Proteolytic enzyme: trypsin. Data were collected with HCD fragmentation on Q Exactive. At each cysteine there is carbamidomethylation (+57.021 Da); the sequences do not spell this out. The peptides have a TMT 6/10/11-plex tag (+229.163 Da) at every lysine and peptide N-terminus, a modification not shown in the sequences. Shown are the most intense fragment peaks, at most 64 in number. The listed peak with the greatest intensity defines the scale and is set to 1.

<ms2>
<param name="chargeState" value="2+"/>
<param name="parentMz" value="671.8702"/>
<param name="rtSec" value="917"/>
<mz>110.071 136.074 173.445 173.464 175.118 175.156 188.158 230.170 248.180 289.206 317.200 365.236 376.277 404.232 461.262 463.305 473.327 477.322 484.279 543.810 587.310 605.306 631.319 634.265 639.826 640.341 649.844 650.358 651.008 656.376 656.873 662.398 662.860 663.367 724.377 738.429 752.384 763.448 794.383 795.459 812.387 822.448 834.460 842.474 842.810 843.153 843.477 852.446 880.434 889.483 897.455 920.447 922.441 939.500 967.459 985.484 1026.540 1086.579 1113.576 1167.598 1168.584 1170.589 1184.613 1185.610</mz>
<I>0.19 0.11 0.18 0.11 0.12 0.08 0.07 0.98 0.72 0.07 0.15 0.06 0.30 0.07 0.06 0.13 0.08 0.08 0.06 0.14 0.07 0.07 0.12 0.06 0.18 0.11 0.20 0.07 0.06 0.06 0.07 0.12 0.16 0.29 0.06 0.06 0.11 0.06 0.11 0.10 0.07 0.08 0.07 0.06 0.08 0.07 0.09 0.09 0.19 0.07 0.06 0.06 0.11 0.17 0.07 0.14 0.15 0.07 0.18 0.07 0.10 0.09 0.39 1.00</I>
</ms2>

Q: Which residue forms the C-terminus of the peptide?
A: It is lysine (K).

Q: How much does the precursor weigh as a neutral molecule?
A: From (m/z − 1.00728) × 2 we get 1341.726 Da.

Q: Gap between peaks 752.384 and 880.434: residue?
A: Gap 128.050: glutamine (Q), residue mass 128.059.

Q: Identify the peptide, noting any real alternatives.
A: SSGSGFQSK [near certain]

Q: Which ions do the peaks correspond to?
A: whole tag = 230.170 | y1 = 376.277 | prec-17^2 = 663.367 | b7 = 880.434 | y7 = 939.500 | prec-18^2 = 662.860 | b1 = 317.200 | y8 = 1026.540 | y2 = 463.305 | b6 = 752.384 | y5 = 795.459 | b2 = 404.232 | b8 = 967.459 | a1 = 289.206 | b5 = 605.306 | b3 = 461.262 | y4 = 738.429 | a6 = 724.377

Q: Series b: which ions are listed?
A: b1, b2, b3, b5, b6, b7 and b8.

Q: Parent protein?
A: Probable xyloglucan endotransglucosylase/hydrolase protein 21 (XTH21, Q9ZV40), residues 57 to 65 (other genes whose proteins hold it: 3).

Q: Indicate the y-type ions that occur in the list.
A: y1, y2, y4, y5, y7 and y8.

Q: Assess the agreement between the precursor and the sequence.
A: Expected m/z 671.8720; deviation -2.7 ppm.